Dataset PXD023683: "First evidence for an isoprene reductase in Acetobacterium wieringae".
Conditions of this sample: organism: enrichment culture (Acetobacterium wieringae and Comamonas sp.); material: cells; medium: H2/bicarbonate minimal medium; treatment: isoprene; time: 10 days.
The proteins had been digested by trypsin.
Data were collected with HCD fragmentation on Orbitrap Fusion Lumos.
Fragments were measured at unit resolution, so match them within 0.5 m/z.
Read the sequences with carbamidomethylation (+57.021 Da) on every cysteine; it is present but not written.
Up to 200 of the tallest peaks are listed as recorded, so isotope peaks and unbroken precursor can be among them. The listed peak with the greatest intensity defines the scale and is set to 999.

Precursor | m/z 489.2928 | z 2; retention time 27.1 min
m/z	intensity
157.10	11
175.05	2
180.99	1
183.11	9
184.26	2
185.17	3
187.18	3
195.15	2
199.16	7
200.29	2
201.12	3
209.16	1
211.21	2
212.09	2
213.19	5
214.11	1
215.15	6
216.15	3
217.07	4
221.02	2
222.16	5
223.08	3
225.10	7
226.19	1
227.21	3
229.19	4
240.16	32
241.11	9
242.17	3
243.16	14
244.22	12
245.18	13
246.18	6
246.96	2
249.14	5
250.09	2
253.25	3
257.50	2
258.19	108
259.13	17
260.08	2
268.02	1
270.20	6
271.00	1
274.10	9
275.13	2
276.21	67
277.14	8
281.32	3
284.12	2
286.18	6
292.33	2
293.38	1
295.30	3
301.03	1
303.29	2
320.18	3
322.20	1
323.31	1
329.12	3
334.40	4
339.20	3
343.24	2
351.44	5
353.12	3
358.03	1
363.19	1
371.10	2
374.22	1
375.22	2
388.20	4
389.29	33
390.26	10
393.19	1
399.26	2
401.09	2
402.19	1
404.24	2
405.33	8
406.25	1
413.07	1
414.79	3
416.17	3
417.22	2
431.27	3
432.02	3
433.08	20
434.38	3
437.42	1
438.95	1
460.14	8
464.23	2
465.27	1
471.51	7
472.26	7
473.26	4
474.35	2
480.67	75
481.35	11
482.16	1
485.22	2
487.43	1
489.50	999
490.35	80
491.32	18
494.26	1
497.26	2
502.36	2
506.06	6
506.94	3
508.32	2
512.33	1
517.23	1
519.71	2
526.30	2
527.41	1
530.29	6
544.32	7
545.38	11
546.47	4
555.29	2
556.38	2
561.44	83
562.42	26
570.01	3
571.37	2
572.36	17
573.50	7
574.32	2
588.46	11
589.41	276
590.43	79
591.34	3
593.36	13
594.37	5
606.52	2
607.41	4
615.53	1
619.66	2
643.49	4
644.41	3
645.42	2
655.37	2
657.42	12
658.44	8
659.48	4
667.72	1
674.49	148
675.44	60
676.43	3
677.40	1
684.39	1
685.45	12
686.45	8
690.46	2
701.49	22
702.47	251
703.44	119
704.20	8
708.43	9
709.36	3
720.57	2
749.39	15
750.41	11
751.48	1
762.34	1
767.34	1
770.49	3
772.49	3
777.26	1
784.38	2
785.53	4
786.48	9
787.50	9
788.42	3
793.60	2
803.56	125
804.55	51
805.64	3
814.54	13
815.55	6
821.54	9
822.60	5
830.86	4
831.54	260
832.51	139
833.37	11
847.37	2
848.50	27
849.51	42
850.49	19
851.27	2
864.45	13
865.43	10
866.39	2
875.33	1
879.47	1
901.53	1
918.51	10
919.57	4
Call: RIYGVLEK
Confidence in the match: 90%
Runners-up: EKFLAITR (confidence 5%)
Modifications: none; Molecular formula: C45H76N12O12; Intensity explained: 43%; Cleavages seen: 6 of 7; Neutral mass: 976.571 Da
Peak labels for the leading candidate:
mz,ion
258.19,y2-H2O
270.20,b2
276.21,y2
389.29,y3
390.26,y3 13C
405.33,a3
472.26,b4-H2O
480.67,parent-H2O++
545.38,y5
546.47,y5 13C
572.36,b5-NH3
573.50,b5-NH3 13C
589.41,b5
590.43,b5 13C
685.45,b6-NH3
702.47,b6
703.44,b6 13C
708.43,y6
709.36,y6 13C
803.56,y7-H2O or a7
814.54,b7-NH3
815.55,b7-NH3 13C
821.54,y7
822.60,y7 13C
831.54,b7
832.51,b7 13C